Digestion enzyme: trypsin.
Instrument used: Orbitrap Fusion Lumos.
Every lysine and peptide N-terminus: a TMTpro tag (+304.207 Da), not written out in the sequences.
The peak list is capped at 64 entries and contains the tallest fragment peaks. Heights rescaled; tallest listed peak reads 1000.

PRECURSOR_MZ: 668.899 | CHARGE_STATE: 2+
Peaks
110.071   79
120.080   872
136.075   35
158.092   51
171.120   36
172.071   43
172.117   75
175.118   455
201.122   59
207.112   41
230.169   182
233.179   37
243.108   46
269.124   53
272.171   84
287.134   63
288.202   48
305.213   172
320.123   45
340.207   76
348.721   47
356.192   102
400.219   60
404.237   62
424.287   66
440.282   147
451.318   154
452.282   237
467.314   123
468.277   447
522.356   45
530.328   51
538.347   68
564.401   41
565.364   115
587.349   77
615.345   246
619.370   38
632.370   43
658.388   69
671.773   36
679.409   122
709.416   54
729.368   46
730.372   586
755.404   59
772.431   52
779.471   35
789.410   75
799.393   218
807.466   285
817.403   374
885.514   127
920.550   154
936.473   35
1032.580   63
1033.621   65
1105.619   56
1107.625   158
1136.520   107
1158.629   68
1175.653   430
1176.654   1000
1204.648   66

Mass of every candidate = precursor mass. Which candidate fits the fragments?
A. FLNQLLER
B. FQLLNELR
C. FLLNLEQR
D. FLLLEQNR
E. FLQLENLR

A, FLNQLLER.

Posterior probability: 99%
Annotated peaks: 120.080 = Imm-F, 175.118 = y1, 807.466 = b4, 452.282 = b1, 305.213 = cleaved tag, 920.550 = b5, 885.514 = y7, 679.409 = b3, 565.364 = b2, 356.192 = int(LNQ), 658.388 = y5, 424.287 = a1, 287.134 = y2-NH3, 400.219 = y3-NH3, 755.404 = y6-NH3, 772.431 = y6, 158.092 = y1-NH3, 530.328 = y4, 779.471 = a4